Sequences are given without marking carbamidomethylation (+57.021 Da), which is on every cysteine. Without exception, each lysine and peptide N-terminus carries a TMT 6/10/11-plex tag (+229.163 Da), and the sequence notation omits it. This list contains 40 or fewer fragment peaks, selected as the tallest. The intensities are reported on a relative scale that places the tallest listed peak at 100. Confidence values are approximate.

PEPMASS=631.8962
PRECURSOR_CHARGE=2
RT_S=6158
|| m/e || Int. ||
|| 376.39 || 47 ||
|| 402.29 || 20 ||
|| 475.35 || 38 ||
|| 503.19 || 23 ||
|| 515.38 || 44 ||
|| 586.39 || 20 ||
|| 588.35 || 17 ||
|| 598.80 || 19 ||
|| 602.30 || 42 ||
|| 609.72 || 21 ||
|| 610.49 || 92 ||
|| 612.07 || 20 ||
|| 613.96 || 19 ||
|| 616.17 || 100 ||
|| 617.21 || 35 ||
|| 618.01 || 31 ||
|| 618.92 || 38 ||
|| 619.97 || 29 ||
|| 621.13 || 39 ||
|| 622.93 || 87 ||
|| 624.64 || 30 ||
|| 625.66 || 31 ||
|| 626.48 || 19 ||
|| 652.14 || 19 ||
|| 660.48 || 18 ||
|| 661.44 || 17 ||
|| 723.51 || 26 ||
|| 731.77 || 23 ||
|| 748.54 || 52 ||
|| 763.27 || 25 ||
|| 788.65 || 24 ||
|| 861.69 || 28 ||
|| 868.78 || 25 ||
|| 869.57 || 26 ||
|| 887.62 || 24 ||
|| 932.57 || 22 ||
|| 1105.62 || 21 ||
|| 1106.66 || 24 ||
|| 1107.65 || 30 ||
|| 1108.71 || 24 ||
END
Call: TALSWVK, 99%
Modified residues: only the fixed ones | Elemental formula: C54[13C]8H101N11[15N]2O14 | Calculated mass: 1261.7800 Da | Precursor error: -1.7 ppm | Matched intensity: 35% | Bonds covered: 6 of 6 | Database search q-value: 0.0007 | Source protein: Probable JmjC domain-containing histone demethylation protein 2C (JMJD1C, Q15652) | Position in protein: 1822-1828 | Taxon: Homo sapiens | Precursor neutral mass: 1261.778 Da
Peak annotations: 376.39 = y1, 402.29 = b2, 475.35 = y2, 515.38 = b3, 602.30 = b4, 622.93 = parent-H2O^2+, 748.54 = y4, 788.65 = b5, 861.69 = y5, 869.57 = b6-H2O, 887.62 = b6, 932.57 = y6

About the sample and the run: Organism(s): Homo sapiens. Protein digestion was performed with trypsin. The fragmentation method was CID, and the measurements were made on Orbitrap Fusion Lumos. MS2 resolution: low (0.5 m/z tolerance).